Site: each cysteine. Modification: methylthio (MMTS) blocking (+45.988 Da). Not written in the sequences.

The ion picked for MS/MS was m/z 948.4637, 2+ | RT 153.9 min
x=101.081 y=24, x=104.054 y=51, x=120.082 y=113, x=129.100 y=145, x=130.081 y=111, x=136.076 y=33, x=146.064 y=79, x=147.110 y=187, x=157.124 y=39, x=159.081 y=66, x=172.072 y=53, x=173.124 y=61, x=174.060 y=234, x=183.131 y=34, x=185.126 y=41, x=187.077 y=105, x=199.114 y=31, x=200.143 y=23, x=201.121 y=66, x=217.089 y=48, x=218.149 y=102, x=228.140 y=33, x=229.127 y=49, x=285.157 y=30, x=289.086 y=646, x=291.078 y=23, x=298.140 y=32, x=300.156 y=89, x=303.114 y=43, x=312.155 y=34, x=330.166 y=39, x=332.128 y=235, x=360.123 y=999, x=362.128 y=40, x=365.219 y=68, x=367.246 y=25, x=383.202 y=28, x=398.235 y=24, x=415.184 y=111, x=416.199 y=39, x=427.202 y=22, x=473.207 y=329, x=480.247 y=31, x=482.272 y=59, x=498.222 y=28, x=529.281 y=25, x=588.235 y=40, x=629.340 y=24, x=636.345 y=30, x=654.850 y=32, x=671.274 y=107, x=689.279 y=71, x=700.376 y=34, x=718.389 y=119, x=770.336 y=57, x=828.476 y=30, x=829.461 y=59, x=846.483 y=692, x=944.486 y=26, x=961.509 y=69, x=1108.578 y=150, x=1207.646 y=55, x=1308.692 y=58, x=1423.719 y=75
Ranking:
* [Acetyl]-MDALDTVFDPLRDFAK: confident, 99%
Monoisotopic mass: 1894.9135 Da; Mass error: -0.3 ppm; Share of listed intensity explained: 76%; Bonds covered: 13 of 15; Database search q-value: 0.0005; From protein: Protein transport protein Sec61 subunit gamma (KY290_028962, A0ABQ7UJD6); Location: 1-16; Residues the ladder does not order: P10-L11, A15-K16
Identified fragments:
x=101.081 y=24 = unassigned, x=104.054 y=51 = imm. M, x=120.082 y=113 = imm. F, x=129.100 y=145 = unassigned, x=130.081 y=111 = unassigned, x=136.076 y=33 = unassigned, x=146.064 y=79 = a1, x=147.110 y=187 = unassigned, x=157.124 y=39 = unassigned, x=159.081 y=66 = unassigned, x=172.072 y=53 = unassigned, x=173.124 y=61 = unassigned, x=174.060 y=234 = b1, x=183.131 y=34 = unassigned, x=185.126 y=41 = unassigned, x=187.077 y=105 = unassigned, x=199.114 y=31 = unassigned, x=200.143 y=23 = unassigned, x=201.121 y=66 = y2-NH3, x=217.089 y=48 = unassigned, x=218.149 y=102 = y2, x=228.140 y=33 = unassigned, x=229.127 y=49 = unassigned, x=285.157 y=30 = unassigned, x=289.086 y=646 = b2, x=291.078 y=23 = unassigned, x=298.140 y=32 = unassigned, x=300.156 y=89 = int DAL, x=303.114 y=43 = unassigned, x=312.155 y=34 = int LDT-H2O, x=330.166 y=39 = int LDT, x=332.128 y=235 = a3, x=360.123 y=999 = b3, x=362.128 y=40 = unassigned, x=365.219 y=68 = y3, x=367.246 y=25 = int PLR, x=383.202 y=28 = unassigned, x=398.235 y=24 = unassigned, x=415.184 y=111 = int DALD, x=416.199 y=39 = unassigned, x=427.202 y=22 = unassigned, x=473.207 y=329 = b4, x=480.247 y=31 = y4, x=482.272 y=59 = int DPLR, x=498.222 y=28 = unassigned, x=529.281 y=25 = unassigned, x=588.235 y=40 = b5, x=629.340 y=24 = int PLRDF, x=636.345 y=30 = y5, x=654.850 y=32 = y11 2+, x=671.274 y=107 = b6-H2O, x=689.279 y=71 = b6, x=700.376 y=34 = int PLRDFA, x=718.389 y=119 = unassigned, x=770.336 y=57 = b7-H2O, x=828.476 y=30 = y7-H2O, x=829.461 y=59 = y7-NH3, x=846.483 y=692 = y7, x=944.486 y=26 = y8-NH3, x=961.509 y=69 = y8, x=1108.578 y=150 = y9, x=1207.646 y=55 = y10, x=1308.692 y=58 = y11, x=1423.719 y=75 = y12

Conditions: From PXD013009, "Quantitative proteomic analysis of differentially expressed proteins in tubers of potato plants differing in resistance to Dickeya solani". Sample: Solanum tuberosum. Sample details: material: tuber tissue. Proteins were digested with trypsin. Spectra from Q Exactive.